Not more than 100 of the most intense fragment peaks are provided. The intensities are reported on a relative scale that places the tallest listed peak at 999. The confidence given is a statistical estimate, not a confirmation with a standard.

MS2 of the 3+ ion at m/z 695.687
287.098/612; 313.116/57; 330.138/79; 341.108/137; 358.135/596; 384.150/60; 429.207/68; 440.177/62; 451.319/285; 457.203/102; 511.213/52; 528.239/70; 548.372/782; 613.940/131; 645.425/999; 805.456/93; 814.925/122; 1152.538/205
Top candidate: NDGAVAGTRYFQC[Carbamidomethyl]PPK[TMTpro] 99%
Mods: carbamidomethylation on C13 and a TMTpro tag on K16 | Monoisotopic mass: 2084.0434 Da | Backbone bonds with an ion: 9 of 15 | Source protein: CAP-Gly domain-containing linker protein 2 (CLIP2, Q9UDT6) | Position in protein: 260-275 | Species: Homo sapiens
Explained peaks:
- 287.098: b(3)
- 330.138: a(4)
- 341.108: b(4)-NH3
- 358.135: b(4)
- 429.207: a(5)
- 440.177: b(5)-NH3
- 451.319: y(1)
- 457.203: b(5)
- 511.213: b(6)-NH3
- 528.239: b(6)
- 548.372: y(2)
- 645.425: y(3)
- 805.456: y(4)
- 814.925: y(11)²⁺
- 1152.538: b(11)

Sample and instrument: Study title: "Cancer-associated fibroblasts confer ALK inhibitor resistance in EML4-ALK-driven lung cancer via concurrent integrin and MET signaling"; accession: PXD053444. The sample material stems from Homo sapiens. Sample details: run type: fraction series; extract: whole proteome (no phospho-enrichment); tmt channels: vehicle (DMSO) or ALK inhibitor (AL1), monoculture or coculture with fibroblasts, 4 replicates each; fraction: 11. Cleaved with trypsin. These spectra were measured on Q Exactive.